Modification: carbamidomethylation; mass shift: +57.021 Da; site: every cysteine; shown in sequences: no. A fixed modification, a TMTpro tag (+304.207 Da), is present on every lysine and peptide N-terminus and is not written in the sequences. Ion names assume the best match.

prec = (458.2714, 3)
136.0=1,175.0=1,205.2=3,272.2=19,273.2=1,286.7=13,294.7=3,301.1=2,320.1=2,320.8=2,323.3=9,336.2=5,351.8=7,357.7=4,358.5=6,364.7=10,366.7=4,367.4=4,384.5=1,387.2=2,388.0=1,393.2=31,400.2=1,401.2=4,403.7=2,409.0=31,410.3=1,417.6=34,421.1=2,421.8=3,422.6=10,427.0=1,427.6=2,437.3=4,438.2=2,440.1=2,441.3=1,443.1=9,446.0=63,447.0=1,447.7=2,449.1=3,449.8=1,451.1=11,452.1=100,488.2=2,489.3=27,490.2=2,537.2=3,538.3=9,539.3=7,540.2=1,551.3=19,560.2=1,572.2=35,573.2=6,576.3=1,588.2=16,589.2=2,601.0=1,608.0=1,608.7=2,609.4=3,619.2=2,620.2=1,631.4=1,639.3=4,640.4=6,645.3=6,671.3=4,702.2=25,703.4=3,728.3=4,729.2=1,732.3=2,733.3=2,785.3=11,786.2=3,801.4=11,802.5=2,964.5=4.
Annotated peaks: 452.1 [p-H2O³⁺]; 572.2 [y4]; 409.0 [y3]; 393.2 [y7²⁺]; 489.3 [b2]; 702.2 [b5]; 551.3 [b8²⁺]; 272.2 [y2]; 588.2 [b3]; 286.7 [y4²⁺]; 785.3 [y7]; 801.4 [b6]; 364.7 [y6²⁺]; 323.3 [b4²⁺]; 443.1 [y8²⁺]; 351.8 [b5²⁺]; 573.2 [y4+i]; 645.3 [b4]; 336.2 [y5²⁺]; 401.2 [b6²⁺]; 728.3 [y6]; 671.3 [y5]; 964.5 [b7]; 786.2 [y7+i]; 703.4 [b5+i]; 205.2 [y3²⁺]; 589.2 [b3+i]; 490.2 [b2+i]; 802.5 [b6+i]; 729.2 [y6+i]
Best match: LAVGGVYHPR [0.99]
PTMs: only the fixed ones; Chemical formula: C57[13C]7H102N16[15N]2O15; Mass error: -1.7 ppm; Explained intensity: 65%; Backbone bonds with an ion: 7 of 9; Protein match: Glutathione S-transferase 3, mitochondrial (MGST3, O14880); Position in protein: 75-84; Taxon: Homo sapiens; Cleavage: one end was not made by the enzyme; Order taken from the database: L1-A2, P9-R10

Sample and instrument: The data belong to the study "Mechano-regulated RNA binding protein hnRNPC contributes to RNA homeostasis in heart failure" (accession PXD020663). This sample is of Homo sapiens origin. Peptides were produced with trypsin as the protease. Data were collected with CID fragmentation on Orbitrap Fusion Lumos. Fragment tolerance: 0.5 m/z.